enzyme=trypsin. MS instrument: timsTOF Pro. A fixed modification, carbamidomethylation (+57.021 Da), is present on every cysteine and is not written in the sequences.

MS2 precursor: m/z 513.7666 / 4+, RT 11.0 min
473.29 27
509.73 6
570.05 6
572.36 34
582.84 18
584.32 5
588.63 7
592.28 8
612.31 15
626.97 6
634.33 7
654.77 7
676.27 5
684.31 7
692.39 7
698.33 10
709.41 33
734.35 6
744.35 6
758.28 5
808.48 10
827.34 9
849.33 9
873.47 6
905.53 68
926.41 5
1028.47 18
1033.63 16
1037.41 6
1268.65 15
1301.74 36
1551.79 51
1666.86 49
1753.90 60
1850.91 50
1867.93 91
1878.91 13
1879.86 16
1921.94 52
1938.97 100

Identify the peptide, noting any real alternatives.
1. IANSDSYHMKPVHVVQAR | near certain

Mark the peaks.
[(473.29, "y4"), (572.36, "y5"), (709.41, "y6"), (808.48, "y7"), (905.53, "y8"), (1033.63, "y9"), (582.84, "y10(2+)"), (1301.74, "y11"), (1666.86, "y14"), (1753.90, "y15"), (1867.93, "y16"), (1938.97, "y17"), (692.39, "y6-NH3"), (1850.91, "y16-NH3"), (1921.94, "y17-NH3")]

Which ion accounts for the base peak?
The signal at m/z 1938.97 is annotated y17: the last 17 residues (ANSDSYHMKPVHVVQAR), charge 1+.

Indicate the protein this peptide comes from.
Secreted protein (L917_01272, W2M053), residues 30 to 47; it is shared, with other genes numbering 2.

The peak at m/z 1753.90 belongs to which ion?
What appears at m/z 1753.90 is y15, namely the last 15 residues (SDSYHMKPVHVVQAR), charge 1+.

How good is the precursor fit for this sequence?
The calculated m/z is 513.7665, so the error is +0.1 ppm.